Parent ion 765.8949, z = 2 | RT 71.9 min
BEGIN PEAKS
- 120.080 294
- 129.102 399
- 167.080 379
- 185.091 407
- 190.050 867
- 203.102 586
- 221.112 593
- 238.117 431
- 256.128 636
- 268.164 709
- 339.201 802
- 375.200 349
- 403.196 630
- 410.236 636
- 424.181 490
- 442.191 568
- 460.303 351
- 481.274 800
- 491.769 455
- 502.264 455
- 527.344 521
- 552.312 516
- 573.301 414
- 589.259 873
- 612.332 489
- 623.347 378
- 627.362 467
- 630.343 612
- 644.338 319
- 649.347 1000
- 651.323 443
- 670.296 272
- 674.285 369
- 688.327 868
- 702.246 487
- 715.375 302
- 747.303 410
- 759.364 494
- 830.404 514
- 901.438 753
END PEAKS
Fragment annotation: 589.26 b_6, 688.33 b_7, 339.20 int(AAPV), 901.44 b_10, 268.16 int(APV), 256.13 a_3, 410.24 int(PVAAA), 403.20 int(PSAF), 630.34 y_7, 221.11 y_2, 203.10 y_2-H2O, 442.19 b_5, 830.40 b_9, 759.36 b_8, 424.18 b_5-H2O, 612.33 y_7-H2O, 502.26 int(PSAFV), 573.30 int(PSAFVA), 120.08 Imm-F
Candidate peptides:
* ADPSAFVAAAPVAAATT [90%]
Chemical formula: C68H107N17O23; Mass error: +1.7 ppm; Intensity explained: 53%; Backbone bonds with an ion: 7 of 16; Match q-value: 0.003; Taxon: Homo sapiens; Precursor neutral mass: 1529.775 Da; Stretches of unproven order: A1-A5, P11-A15

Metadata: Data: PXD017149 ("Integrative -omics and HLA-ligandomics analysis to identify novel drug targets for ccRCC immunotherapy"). This sample is of Homo sapiens origin. Recorded for this sample: material: tumor tissue; clinical group: clear cell renal cell carcinoma; extract: HLA class II peptides (Tü39 and L243 immunoprecipitation). These are peptides measured without any protease digest. Fragmentation: HCD; instrument: LTQ Orbitrap.